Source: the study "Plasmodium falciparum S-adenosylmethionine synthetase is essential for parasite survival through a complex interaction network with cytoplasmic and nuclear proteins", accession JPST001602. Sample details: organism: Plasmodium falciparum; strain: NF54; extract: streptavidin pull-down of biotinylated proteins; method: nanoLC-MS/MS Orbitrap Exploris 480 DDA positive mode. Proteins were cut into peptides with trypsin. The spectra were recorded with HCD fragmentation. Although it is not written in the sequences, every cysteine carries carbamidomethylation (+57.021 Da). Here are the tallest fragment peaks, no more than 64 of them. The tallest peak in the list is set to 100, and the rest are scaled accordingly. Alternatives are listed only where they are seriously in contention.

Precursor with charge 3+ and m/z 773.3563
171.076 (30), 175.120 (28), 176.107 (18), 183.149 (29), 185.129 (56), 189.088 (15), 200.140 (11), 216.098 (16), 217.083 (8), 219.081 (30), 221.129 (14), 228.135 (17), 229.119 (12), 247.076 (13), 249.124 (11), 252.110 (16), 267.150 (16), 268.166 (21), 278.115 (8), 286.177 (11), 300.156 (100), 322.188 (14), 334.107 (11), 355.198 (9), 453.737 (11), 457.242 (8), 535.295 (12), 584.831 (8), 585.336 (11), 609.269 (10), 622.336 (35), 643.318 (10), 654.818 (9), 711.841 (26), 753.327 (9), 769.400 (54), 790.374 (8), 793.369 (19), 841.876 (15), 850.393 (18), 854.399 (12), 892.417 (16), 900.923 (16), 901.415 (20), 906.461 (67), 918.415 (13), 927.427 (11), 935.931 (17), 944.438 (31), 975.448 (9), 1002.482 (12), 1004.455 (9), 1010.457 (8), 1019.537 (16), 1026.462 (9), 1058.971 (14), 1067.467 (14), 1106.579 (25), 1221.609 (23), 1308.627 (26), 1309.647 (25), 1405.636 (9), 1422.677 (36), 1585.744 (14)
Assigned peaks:
mz,ion
175.120,y1
322.188,y2
535.295,y4
622.336,y5
769.400,y6
906.461,y7
453.737,y7 2+
1019.537,y8
1106.579,y9
1221.609,y10
1308.627,y11
654.818,y11 2+
1422.677,y12
711.841,y12 2+
1585.744,y13
793.369,y13 2+
850.393,y14 2+
900.923,y15 2+
944.438,y16 2+
1067.467,y18 2+
185.129,b2
300.156,b3
1405.636,y12-NH3
841.876,y14-NH3 2+
892.417,y15-NH3 2+
935.931,y16-NH3 2+
1058.971,y18-NH3 2+
171.076,int ST-H2O
189.088,int ST
216.098,int TN
219.081,int MS
229.119,int ID
247.076,int DM
278.115,int NY
334.107,int DMS
Interpretation: AIDMSTNYNSDSLHFSNVFR
P(correct): 99%
Modifications: none
Monoisotopic mass: 2317.0433 Da
Error: +1.6 ppm
Share of listed intensity explained: 70%